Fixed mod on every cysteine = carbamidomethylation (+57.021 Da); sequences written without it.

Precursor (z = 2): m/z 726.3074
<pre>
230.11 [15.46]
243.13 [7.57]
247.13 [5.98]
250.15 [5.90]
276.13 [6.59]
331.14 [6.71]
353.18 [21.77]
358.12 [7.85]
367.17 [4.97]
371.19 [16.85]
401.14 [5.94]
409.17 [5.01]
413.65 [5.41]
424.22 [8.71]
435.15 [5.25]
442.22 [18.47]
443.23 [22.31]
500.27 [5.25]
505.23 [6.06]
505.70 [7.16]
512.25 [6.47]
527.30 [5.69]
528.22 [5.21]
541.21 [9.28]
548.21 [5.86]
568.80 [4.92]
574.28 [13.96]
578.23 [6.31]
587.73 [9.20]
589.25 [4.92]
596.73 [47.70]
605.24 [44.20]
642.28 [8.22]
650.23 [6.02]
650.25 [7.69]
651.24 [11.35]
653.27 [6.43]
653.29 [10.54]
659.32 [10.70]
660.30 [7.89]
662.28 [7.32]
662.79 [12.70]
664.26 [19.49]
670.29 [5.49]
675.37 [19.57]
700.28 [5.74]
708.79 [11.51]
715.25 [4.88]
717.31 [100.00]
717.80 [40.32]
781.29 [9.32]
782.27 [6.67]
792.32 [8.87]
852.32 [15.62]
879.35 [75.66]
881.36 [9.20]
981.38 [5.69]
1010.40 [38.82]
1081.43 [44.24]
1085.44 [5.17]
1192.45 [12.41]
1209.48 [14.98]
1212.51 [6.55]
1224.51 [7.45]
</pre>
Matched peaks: 230.11 y2 +PN; 367.17 y3 +H; 664.26 y5 +CH; 792.32 y6 +Q; 879.35 y7 +S; 1010.40 y8 +M; 505.70 y8^2; 1081.43 y9 +A; 541.21 y9^2; 1209.48 y10 +Q; 605.24 y10^2; 243.13 b2 +EI; 371.19 b3 +Q; 442.22 b4 +A; 660.30 b6 +MS; 1085.44 b9 +QCH; 1192.45 y10-NH3; 596.73 y10-NH3^2; 653.27 y11-NH3^2; 353.18 b3-H2O; 424.22 b4-H2O; 642.28 b6-H2O; 717.31 parent-H2O^2; 717.80 parent-NH3^2; 331.14 QAM internal; 435.15 CHH internal
Peptide: EIQAMSQCHHPN [confident]
Monoisotopic mass: 1450.6082 Da
Precursor error: -5.5 ppm
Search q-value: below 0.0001
From protein: Serine/threonine-protein kinase OSR1 (OXSR1, O95747)
Residues: 63-74
Observed mass: 1450.600 Da
Specificity: one end was not made by the enzyme

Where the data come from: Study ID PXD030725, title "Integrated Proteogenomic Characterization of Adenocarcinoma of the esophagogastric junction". Taxon: Homo sapiens. Recorded for this sample: material: esophagogastric junction tissue. The protease used was trypsin. Acquisition was done on autoflex.